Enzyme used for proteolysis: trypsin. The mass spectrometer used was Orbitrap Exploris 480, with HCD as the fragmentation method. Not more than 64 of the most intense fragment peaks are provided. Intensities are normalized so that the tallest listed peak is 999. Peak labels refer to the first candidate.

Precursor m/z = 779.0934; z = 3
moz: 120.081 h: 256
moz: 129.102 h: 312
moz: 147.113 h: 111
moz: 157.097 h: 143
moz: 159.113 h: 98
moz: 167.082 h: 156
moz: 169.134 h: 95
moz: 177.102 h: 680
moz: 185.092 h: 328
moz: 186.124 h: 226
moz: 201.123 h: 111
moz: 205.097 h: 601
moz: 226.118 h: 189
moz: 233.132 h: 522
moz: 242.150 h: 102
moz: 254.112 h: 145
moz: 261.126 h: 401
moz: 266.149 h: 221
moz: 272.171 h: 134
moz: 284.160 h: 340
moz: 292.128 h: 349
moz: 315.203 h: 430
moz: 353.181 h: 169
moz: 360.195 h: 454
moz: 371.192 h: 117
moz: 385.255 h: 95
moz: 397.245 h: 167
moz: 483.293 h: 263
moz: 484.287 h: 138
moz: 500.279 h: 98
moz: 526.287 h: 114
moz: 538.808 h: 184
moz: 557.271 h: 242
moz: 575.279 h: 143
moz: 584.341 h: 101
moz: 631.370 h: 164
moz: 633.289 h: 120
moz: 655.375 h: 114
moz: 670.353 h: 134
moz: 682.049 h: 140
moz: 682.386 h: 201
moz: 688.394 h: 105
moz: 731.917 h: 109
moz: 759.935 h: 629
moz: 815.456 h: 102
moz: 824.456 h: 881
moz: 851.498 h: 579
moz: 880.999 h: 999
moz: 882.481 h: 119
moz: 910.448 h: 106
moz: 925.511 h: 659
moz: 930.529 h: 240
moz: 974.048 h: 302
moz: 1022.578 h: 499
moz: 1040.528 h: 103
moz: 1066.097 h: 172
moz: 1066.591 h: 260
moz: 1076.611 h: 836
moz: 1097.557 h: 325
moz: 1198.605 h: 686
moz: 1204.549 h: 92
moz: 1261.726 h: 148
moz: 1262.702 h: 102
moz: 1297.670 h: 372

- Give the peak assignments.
  * 147.11 = y1
* 315.20 = y3
* 483.29 = y5
* 242.15 = y5 2+
* 584.34 = y6
* 655.38 = y7
* 851.50 = y9
* 1076.61 = y11
* 538.81 = y11 2+
* 1261.73 = y13
* 631.37 = y13 2+
* 759.94 = y16 2+
* 824.46 = y17 2+
* 881.00 = y18 2+
* 930.53 = y19 2+
* 974.05 = y20 2+
* 1022.58 = y21 2+
* 682.05 = y21 3+
* 1066.10 = y22 2+
* 205.10 = b2
* 292.13 = b3
* 575.28 = b6
* 129.10 = y1-H2O
* 201.12 = y2-NH3
* 284.16 = y6-NH3 2+
* 815.46 = y17-H2O 2+
* 557.27 = b6-H2O
* 670.35 = b7-H2O
* 177.10 = a2
* 157.10 = int(SP-CO)
* 167.08 = int(SP-H2O)
* 185.09 = int(SP)
* 186.12 = int(GK)
* 226.12 = int(PQ)
* 266.15 = int(PAP)
* 371.19 = int(SPSV)
* 397.25 = int(PSVI)
* 526.29 = int(PSVIE)
* 120.08 = imm F
* 682.39 = y21 3+ iso1
* 1066.59 = y22 2+ iso1

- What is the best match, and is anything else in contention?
  GFSPSVIEGSLGKPQPVATPAPAK
How sure: 0.85
Other candidates: GFSPSVIEGSLGKPQPVTAPAPAK 0.10
Likely interfering peptide: M[Oxidation]IVTGDPSQIDLPR (2+, m/z 779.40): b2 261.13, y2 272.17, b3 360.20, y3 385.26, y4 500.28, b6 633.29, y8 925.51, y10 1097.56, y11 1198.61, y12 1297.67